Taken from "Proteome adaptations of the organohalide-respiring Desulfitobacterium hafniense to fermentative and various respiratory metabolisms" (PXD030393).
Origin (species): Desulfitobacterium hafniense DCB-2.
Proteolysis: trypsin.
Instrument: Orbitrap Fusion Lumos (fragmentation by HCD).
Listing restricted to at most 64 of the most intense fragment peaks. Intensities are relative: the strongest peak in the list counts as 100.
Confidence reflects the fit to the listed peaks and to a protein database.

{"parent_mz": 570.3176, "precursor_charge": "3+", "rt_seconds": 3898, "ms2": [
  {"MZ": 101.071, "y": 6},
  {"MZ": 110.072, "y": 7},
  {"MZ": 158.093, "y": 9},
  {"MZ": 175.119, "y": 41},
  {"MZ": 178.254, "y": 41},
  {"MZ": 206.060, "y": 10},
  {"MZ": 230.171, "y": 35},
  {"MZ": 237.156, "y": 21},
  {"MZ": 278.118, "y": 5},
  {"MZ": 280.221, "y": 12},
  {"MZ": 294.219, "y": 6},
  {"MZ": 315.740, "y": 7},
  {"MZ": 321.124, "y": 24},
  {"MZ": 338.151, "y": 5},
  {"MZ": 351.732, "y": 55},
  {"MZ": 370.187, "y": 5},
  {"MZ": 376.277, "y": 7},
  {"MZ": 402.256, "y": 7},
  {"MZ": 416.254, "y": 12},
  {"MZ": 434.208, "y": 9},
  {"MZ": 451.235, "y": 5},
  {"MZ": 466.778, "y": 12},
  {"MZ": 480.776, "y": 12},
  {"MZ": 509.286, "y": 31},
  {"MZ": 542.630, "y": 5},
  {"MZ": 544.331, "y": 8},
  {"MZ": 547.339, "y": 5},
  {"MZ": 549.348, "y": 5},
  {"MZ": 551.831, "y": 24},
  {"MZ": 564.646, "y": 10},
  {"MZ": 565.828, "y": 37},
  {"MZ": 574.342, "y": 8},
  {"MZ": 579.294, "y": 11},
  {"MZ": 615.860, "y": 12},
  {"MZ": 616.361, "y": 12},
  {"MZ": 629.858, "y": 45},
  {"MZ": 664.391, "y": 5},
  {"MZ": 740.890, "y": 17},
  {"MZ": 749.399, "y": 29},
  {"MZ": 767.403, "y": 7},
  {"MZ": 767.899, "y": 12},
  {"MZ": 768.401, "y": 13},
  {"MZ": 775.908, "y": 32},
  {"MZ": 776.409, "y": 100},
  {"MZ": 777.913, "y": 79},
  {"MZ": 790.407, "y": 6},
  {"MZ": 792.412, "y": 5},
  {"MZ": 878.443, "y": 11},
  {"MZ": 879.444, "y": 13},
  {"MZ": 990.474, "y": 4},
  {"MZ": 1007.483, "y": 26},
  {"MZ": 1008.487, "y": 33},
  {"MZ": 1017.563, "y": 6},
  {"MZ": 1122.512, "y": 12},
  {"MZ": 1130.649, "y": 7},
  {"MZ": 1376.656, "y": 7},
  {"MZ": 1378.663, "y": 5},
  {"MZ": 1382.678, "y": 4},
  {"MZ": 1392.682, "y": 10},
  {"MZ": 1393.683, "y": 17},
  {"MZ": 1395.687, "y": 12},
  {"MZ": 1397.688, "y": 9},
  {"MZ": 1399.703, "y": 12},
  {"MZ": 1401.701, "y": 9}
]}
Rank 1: [TMT6plex]-K[TMT6plex]DEEGLQIM[Dioxidation]R (strong, 90%)
Modified residues: a TMT 6/10/11-plex tag on the N-terminus, a TMT 6/10/11-plex tag on K1 and dioxidation on M9; Mass error: +4.6 ppm; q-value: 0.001; Source protein: NADPH-dependent FMN reductase (Dhaf_2588, B8FVA6); Position in protein: 165-174; Neutral mass: 1707.931 Da; Order not fixed by the main ion series: none
Peak annotations: 175.119 -> y_1 | 338.151 -> y_2 | 451.235 -> y_3 | 579.294 -> y_4 | 749.399 -> y_6 | 878.443 -> y_7 | 1007.483 -> y_8 | 1122.512 -> y_9 | 294.219 -> b_1^2 | 351.732 -> b_2^2 | 416.254 -> b_3^2 | 480.776 -> b_4^2 | 1017.563 -> b_5 | 509.286 -> b_5^2 | 1130.649 -> b_6 | 565.828 -> b_6^2 | 629.858 -> b_7^2 | 158.093 -> y_1-NH3 | 321.124 -> y_2-NH3 | 434.208 -> y_3-NH3 | 564.646 -> prec-NH3^3 | 101.071 -> immonium Q | 230.171 -> whole tag